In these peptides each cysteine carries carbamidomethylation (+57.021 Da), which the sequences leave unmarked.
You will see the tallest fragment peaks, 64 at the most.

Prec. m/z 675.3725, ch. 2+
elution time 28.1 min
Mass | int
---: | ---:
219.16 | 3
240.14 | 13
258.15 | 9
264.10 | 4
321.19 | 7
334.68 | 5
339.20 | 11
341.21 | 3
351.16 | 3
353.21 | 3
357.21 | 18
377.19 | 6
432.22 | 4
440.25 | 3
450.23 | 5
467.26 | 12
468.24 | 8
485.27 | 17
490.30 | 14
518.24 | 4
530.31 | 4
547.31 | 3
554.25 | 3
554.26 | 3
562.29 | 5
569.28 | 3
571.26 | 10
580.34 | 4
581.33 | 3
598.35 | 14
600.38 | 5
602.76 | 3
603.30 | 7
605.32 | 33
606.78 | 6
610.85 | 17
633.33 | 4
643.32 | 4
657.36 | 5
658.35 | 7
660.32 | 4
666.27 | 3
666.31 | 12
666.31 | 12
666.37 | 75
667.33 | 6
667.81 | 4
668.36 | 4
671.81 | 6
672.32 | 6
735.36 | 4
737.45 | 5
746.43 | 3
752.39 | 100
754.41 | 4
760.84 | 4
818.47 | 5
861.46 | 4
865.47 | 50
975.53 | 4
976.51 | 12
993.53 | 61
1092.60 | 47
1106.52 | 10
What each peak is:
240.14: b2-18
258.15: b2
339.20: b3-18
357.21: b3
467.26: b4-18
468.24: b4-17
485.27: b4
490.30: y4
580.34: b5-18
581.33: b5-17
598.35: b5
605.32: y5
610.85: y10^2
666.37: precursor-18^2
735.36: y6-17
752.39: y6
865.47: y7
975.53: y8-18
976.51: y8-17
993.53: y8
1092.60: y9
Possible identities:
#1 EKVQIFDTTLR	99%
Chemical formula: C60H100N16O19
Calculated mass: 1348.7351 Da
Explained intensity: 71%
Cleavages seen: 7 of 10
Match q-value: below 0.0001
Measured neutral mass: 1348.730 Da
Stretches of unproven order: T8-R11

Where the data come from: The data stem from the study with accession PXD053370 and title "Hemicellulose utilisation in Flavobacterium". Sampled organism(s): Flavobacterium sp. F52. Recorded for this sample: strain: DSM2064 (UW101); material: whole cells; medium: minimal A medium with xyloglucan. The proteins had been digested by trypsin. The instrument was Orbitrap Fusion.